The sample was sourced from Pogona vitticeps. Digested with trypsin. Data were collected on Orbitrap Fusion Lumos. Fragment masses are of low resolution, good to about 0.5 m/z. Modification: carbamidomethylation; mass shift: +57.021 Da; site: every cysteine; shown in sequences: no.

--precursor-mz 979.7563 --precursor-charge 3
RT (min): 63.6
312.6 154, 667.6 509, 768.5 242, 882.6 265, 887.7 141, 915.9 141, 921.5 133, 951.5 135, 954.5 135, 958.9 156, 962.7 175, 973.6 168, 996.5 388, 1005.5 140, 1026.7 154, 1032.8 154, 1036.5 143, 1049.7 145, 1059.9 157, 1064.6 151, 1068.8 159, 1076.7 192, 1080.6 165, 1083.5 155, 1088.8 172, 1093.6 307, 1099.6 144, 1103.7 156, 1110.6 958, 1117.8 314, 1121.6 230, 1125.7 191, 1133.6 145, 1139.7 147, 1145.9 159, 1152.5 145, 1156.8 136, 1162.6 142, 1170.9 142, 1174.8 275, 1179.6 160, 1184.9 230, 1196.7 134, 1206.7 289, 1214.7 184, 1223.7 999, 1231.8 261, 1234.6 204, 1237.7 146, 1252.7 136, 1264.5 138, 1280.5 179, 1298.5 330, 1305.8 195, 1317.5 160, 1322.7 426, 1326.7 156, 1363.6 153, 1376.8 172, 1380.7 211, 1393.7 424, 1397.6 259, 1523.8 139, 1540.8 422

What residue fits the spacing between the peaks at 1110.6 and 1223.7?
The match is leucine or isoleucine (L/I): gap 113.1, residue mass 113.1.

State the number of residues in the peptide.
Residues: 26.

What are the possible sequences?
* ASEGMNNGCDFDVFAVINNNTPEEHR (prob. 0.99)

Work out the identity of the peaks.
667.6 y5 | 768.5 y6 | 882.6 y7 | 921.5 b9 | 951.5 y16++ | 962.7 b18-H2O++ | 996.5 y8 | 1036.5 b10 | 1076.7 b20-H2O++ | 1110.6 y9 | 1117.8 y19++ | 1174.8 y20++ | 1184.9 b22++ | 1223.7 y10 | 1231.8 y21++ | 1280.5 b12-H2O | 1298.5 b12 | 1322.7 y11 | 1376.8 y12-NH3 | 1393.7 y12 | 1397.6 b13 | 1523.8 y13-NH3 | 1540.8 y13